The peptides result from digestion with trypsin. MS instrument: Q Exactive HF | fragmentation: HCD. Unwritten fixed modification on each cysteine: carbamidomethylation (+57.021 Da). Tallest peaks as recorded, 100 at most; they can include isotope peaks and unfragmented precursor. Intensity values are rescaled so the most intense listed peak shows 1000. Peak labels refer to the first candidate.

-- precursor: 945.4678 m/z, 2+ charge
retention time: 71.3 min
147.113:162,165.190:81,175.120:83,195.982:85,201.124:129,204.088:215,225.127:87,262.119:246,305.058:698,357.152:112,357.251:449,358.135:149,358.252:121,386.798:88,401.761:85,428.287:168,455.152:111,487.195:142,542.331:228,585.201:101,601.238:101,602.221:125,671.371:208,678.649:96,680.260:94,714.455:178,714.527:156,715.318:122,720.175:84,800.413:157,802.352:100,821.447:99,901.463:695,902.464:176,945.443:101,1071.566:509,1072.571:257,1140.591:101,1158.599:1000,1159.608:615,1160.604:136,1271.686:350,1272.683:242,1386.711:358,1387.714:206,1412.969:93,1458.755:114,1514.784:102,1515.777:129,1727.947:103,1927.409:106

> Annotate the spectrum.
y11 1158.599 | y8 901.463 | y11 iso1 1159.608 | y10 1071.566 | y3 357.251 | y13 1386.711 | y12 1271.686 | y10 iso1 1072.571 | b2 262.119 | y12 iso1 1272.683 | y5 542.331 | y6 671.371 | y13 iso1 1387.714 | y8 iso1 902.464 | y4 428.287 | y1 147.113 | y7 800.413 | int(NGAD) 358.135 | b5-NH3 487.195 | y11 iso2 1160.604 | y15 iso1 1515.777 | int(LS) 201.124 | b6-NH3 602.221 | y3 iso1 358.252 | int(NNGA) 357.152 | y15 1514.784 | y11-H2O 1140.591 | b6-H2O 601.238

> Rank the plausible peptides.
FNNGADLSGITEENAPLK (prob. 0.99)

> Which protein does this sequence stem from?
Alpha-1-antitrypsin 1-1 (Serpina1a, P07758), residues 330 to 347; it is shared, with other genes numbering 3.

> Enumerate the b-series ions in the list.
b2.